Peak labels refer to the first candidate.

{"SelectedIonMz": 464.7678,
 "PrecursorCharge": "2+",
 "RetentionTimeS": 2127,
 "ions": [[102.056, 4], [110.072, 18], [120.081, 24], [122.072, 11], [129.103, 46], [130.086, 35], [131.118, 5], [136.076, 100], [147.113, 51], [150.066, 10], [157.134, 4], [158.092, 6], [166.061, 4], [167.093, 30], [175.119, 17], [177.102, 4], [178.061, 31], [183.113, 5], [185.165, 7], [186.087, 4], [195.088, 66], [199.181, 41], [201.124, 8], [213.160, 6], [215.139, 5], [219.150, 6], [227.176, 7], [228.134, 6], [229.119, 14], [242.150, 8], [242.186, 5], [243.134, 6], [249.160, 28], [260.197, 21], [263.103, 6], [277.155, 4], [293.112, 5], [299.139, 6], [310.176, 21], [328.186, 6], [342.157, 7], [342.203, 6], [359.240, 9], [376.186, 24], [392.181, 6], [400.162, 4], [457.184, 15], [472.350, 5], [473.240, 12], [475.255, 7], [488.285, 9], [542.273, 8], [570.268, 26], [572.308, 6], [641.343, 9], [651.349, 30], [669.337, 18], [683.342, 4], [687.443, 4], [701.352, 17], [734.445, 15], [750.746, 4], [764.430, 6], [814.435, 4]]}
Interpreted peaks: 110.072 immonium H, 120.081 immonium F, 129.103 y1-H2O, 130.086 y1-NH3, 147.113 y1, 167.093 a2, 195.088 b2, 242.186 y2-H2O, 260.197 y2, 328.186 internal DLV, 342.157 b3, 376.186 internal FDL, 400.162 internal HFD, 457.184 b4, 472.350 y4, 475.255 internal FDLV, 542.273 a5, 570.268 b5, 641.343 a6, 669.337 b6, 734.445 y6
Plausible peptides: {"GHFDLVIK": "99%"}
Modifications: none
Chemical formula: C44H69N11O11
Theoretical neutral mass: 927.5178 Da
Error: +3.5 ppm
Bonds covered: 6 of 7

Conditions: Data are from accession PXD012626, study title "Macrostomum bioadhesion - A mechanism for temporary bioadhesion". Species sampled: Macrostomum lignano. Peptides were produced with trypsin as the protease. For these measurements the instrument was Q Exactive and fragmentation was done by HCD.